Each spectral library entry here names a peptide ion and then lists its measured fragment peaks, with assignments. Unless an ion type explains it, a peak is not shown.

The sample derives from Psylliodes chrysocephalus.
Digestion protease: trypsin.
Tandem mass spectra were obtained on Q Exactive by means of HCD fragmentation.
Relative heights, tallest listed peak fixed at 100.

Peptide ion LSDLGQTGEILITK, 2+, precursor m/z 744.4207
[129.102,11] y1-H2O+
[130.086,5] y1-NH3+
[147.113,15] y1+
[171.113,4] int LG
[173.128,22] a2+
[183.113,6] b2-H2O+
[186.088,4] int GQ
[201.123,41] b2+
[215.139,3] int IT
[229.118,9] int DL
[230.149,5] y2-H2O+
[248.160,39] y2+
[286.139,3] int DLG
[298.140,41] b3-H2O+
[316.150,100] b3+
[361.244,20] y3+
[373.170,10] int SDLG
[413.239,5] int GEIL
[429.235,7] b4+
[456.318,3] y4-H2O+
[458.260,4] a5+
[474.329,20] y4+
[486.251,5] b5+
[587.415,9] y5+
[614.317,4] b6+
[735.419,4] prec-H2O++
[773.477,30] y7+
[874.525,43] y8+
[985.562,7] y9-NH3+
[1002.585,12] y9+
[1014.514,3] b10+
[1041.594,5] y10-H2O+
[1042.587,9] y10-NH3+
[1059.604,70] y10+
[1172.688,10] y11+
[1287.709,13] y12+
[1374.742,6] y13+
Conf.: firm

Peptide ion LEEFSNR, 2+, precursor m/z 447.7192
[84.045,3] imm E-H2O
[86.097,100] imm L/I
[102.055,15] imm E
[120.081,40] imm F
[175.118,9] y1+
[202.082,2] int SN
[215.139,73] a2+
[241.081,2] int EE-H2O
[243.133,37] b2+
[259.091,2] int EE
[289.161,3] y2+
[376.192,13] y3+
[523.261,16] y4+
[634.287,2] y5-H2O+
[652.304,36] y5+
[763.333,3] y6-H2O+
[781.345,11] y6+
Conf.: firm

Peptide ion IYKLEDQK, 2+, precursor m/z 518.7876
[84.081,19] imm K-NH3
[86.097,43] imm L/I
[101.071,4] imm Q
[129.102,57] y1-H2O+
[130.086,13] y1-NH3+
[136.076,100] imm Y
[147.112,18] y1+
[249.160,40] a2+
[257.160,13] y2-H2O+
[258.144,23] y2-NH3+
[275.172,26] y2+
[277.154,6] b2+
[292.165,5] int YK
[380.712,11] y6++
[390.195,4] y3+
[462.245,14] y7++
[486.257,4] int KLED
[501.237,3] y4-H2O+
[632.321,15] y5+
[760.421,23] y6+
[762.398,11] b6+
[872.450,5] b7-H2O+
[923.477,11] y7+
Conf.: firm